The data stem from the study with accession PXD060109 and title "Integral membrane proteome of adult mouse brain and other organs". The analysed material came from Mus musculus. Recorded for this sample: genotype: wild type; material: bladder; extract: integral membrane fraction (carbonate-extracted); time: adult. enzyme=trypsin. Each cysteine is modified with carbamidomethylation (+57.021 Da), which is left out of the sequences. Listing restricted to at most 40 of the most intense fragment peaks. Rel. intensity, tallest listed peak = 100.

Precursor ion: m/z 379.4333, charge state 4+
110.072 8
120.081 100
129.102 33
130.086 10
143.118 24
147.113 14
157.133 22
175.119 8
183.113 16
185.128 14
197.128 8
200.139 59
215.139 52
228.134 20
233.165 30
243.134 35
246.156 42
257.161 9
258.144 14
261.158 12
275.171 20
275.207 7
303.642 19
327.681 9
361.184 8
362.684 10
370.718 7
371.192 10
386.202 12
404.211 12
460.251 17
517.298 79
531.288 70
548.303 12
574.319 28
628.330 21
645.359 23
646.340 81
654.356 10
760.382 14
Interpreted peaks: imm H (110.072); a2 (143.118); y1 (175.119); a3 (257.161); y4²⁺ (303.642)
Peptide call: GLNSTHIADDRCR [0.60]; something else [0.40]